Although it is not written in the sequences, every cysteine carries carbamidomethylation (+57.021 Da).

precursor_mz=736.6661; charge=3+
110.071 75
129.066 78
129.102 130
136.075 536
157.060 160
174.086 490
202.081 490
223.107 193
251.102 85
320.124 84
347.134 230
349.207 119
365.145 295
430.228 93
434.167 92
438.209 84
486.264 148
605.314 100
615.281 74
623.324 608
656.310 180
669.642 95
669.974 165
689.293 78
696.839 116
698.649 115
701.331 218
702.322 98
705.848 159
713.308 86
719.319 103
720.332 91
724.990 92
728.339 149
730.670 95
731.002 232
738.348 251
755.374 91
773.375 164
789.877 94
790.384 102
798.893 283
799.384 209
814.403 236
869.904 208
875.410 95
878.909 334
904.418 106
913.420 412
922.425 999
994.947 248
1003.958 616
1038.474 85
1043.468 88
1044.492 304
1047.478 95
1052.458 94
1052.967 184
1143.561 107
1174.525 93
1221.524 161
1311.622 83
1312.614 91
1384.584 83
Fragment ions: 349.207 [y(3)+ +TTK], 486.264 [y(4)+ +H], 623.324 [y(5)+ +H], 738.348 [y(6)+ +N[Deamidated]], 875.410 [y(7)+ +H], 438.209 [y(7)++], 1311.622 [y(11)+], 656.310 [y(11)++], 705.848 [y(12)++ +V], 755.374 [y(13)++ +V], 798.893 [y(14)++ +S], 878.909 [y(15)++ +C], 922.425 [y(16)++ +S], 1003.958 [y(17)++ +Y], 669.642 [y(17)+++], 1047.478 [y(18)++ +S], 698.649 [y(18)+++], 202.081 [b(2)+ +NS], 365.145 [b(3)+ +Y], 129.102 [y(1)-H2O+], 605.314 [y(5)-H2O+], 720.332 [y(6)-H2O+], 696.839 [y(12)-H2O++], 790.384 [y(14)-NH3++], 869.904 [y(15)-H2O++], 913.420 [y(16)-H2O++], 994.947 [y(17)-H2O++], 1038.474 [y(18)-H2O++], 347.134 [b(3)-H2O+], 434.167 [b(4)-H2O+], 174.086 [a(2)+], 223.107 [internal SY-CO], 251.102 [internal SY], 110.071 [H immonium], 136.075 [Y immonium], 669.974 [y(17)+++ M+1], 1312.614 [y(11)+ M+1]
Suggested sequence: NSYSCSVVHEGLHN[Deamidated]HHTTK [firm, 99%]
PTMs: deamidation on N14; Matched intensity: 71%; Cleavages seen: 13 of 18; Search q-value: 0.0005; Neutral mass: 2206.976 Da; Residues the ladder does not order: H9-L12, T17-K19

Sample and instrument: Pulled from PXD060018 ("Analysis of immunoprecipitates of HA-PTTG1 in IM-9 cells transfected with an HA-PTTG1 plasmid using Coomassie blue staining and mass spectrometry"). Taxonomy: Homo sapiens. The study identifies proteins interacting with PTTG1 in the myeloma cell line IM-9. Sample conditions: strain: IM-9; material: cells; genotype: overexpression of HA-PTTG1; treatment: anti-HA immunoprecipitation (bait HA-PTTG1); extract: anti-HA agarose immunoprecipitate, SDS-PAGE gel bands. Digested with trypsin. Mass spectrometer: LTQ Orbitrap. Fragmentation method: HCD.